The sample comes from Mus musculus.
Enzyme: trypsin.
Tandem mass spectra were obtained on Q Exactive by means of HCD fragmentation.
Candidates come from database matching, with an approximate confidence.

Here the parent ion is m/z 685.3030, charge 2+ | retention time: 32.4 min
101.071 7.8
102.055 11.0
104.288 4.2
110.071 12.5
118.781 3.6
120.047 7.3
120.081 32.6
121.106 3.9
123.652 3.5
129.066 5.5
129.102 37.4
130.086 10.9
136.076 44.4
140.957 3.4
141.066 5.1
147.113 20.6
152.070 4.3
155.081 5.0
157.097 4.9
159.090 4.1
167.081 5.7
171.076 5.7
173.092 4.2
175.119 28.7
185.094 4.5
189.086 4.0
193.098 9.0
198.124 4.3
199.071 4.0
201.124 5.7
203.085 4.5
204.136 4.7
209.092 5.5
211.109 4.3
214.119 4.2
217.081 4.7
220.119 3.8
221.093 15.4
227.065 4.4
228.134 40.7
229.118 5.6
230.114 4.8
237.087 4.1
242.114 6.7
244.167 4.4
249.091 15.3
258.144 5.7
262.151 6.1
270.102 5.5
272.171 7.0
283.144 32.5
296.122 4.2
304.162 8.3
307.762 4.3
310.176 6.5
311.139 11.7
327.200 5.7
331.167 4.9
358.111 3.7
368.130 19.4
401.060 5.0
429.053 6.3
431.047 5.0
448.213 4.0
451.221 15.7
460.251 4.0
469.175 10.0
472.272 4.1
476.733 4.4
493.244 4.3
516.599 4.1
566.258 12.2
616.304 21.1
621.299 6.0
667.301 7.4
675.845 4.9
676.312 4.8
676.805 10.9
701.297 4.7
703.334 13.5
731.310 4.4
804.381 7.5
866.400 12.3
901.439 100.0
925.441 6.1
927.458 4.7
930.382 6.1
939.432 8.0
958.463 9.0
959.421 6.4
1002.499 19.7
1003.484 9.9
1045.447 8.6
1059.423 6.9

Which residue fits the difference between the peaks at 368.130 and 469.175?
Measured gap 101.045 versus residue mass 101.048: a match to threonine (T).

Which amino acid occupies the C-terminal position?
Arginine, i.e. R.

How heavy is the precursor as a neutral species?
Neutral mass: 1368.591 Da; formula: (m/z − 1.00728) × 2.

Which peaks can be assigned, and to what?
175.119 y1 +R, 304.162 y2 +E, 448.213 y4 +GS, 616.304 y6 +PA, 703.334 y7 +S, 804.381 y8 +T, 901.439 y9 +P, 451.221 y9^2, 1002.499 y10 +T, 221.093 b2 +GY, 368.130 b3 +M[+15.9949], 469.175 b4 +T, 566.258 y11-H2O^2, 203.085 b2-H2O, 193.098 a2, 676.312 precursor-H2O^2, 676.805 precursor-NH3^2, 102.055 Imm-E, 136.076 Imm-Y

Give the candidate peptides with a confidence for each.
GYM[+15.9949]TPTSPAGSER, 0.99